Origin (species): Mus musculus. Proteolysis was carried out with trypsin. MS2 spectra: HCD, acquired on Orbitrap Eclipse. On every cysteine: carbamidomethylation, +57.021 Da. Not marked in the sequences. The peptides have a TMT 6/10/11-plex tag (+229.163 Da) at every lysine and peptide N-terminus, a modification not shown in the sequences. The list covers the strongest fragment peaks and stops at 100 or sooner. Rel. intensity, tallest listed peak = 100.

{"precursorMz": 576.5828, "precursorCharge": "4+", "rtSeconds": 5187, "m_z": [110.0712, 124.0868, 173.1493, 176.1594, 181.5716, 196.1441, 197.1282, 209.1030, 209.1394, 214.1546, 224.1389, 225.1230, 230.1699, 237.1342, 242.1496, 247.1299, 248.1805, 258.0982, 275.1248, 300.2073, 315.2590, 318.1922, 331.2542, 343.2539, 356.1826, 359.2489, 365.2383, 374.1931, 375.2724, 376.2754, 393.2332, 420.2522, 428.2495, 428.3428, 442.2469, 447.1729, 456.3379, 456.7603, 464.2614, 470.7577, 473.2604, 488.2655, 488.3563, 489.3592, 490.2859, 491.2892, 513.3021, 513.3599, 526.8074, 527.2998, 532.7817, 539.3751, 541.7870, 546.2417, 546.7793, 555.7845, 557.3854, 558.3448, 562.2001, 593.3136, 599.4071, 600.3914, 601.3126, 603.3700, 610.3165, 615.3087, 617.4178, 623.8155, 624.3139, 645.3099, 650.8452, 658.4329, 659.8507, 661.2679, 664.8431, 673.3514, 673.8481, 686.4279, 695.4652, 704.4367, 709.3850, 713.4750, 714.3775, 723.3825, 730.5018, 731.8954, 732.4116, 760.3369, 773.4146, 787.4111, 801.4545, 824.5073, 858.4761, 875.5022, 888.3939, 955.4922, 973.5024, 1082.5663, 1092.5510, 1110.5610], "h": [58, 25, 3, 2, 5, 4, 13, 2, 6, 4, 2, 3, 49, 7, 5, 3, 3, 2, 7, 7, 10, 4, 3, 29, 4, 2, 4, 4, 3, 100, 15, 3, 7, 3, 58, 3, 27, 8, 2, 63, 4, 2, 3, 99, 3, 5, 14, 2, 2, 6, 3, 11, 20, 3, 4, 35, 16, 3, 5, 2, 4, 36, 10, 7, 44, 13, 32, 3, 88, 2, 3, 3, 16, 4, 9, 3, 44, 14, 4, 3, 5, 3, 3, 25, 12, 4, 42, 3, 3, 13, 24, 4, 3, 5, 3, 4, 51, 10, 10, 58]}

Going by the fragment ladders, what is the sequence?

Converting the precursor at m/z 576.5828 (4+) to neutral mass gives 2302.302 Da.

We read the y series from the C-terminus, starting from water plus a proton (19.018):
y1 376.2754: +357.2576 = K(+229.16)
y2 489.3592: +113.0838 = L/I
y3 617.4178: +128.0586 = Q
y4 730.5018: +113.0840 = L/I
Step from the final y ion to the whole peptide (MH+): 1572.81 = an unread stretch

With a proton (1.007) as the starting point, the b ladder from the N-terminus reads:
b1 343.2539: +342.2466 = L/I with the terminal +229.16
b2 456.3379: +113.0840 = L/I
b3 557.3854: +101.0475 = T
b4 686.4279: +129.0425 = E
b5 801.4545: +115.0266 = a mass that would fit D
b6 858.4761: +57.0216 = G
b7 973.5024: +115.0263 = D
b8 1110.5610: +137.0586 = H

Between the cleavages of b 1110.5610 and y 730.5018, by the precursor mass: 463.25 = an unread stretch

From these steps alone: LLTE<115.0266>GDH<463.25>LQLK. Mass does not tell L from I, so L stands for either.

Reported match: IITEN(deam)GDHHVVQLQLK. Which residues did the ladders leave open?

115.0266 = N(deam) (calculated 115.027)
463.25 = HVVQ (calculated 463.254)
Total: 2302.305 Da calculated, 2302.302 Da from the precursor.

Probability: 0.99
Annotation:
m/z 376.28: y1
m/z 489.36: y2
m/z 624.31: b9++
m/z 1110.56: b8
m/z 110.07: imm H
m/z 973.50: b7
m/z 230.17: tag ion
m/z 673.85: b10++
m/z 600.39: y3-NH3
m/z 555.78: b8++
m/z 617.42: y3
m/z 343.25: b1
m/z 456.34: b2
m/z 723.38: b11++
m/z 801.45: b5
m/z 557.39: b3
m/z 686.43: b4
m/z 615.31: b9-H2O++
m/z 787.41: b12++
m/z 730.50: y4
m/z 539.38: b3-H2O
m/z 1082.57: a8
m/z 315.26: a1
m/z 1092.55: b8-H2O
m/z 664.84: b10-H2O++
m/z 275.12: internal HH
m/z 237.13: internal HV
m/z 209.14: internal HV-CO
m/z 242.15: internal QL
m/z 473.26: internal HHVV
m/z 955.49: b7-H2O
m/z 214.15: internal QL-CO
m/z 546.78: b8-H2O++
m/z 374.19: internal HHV
m/z 599.41: y3-H2O
m/z 447.17: internal GDHH
m/z 247.13: internal HH-CO
m/z 714.38: b11-H2O++
m/z 658.43: a4
m/z 858.48: b6
m/z 713.48: y4-NH3
m/z 428.34: a2
m/z 464.26: internal HVVQ
m/z 359.25: y1-NH3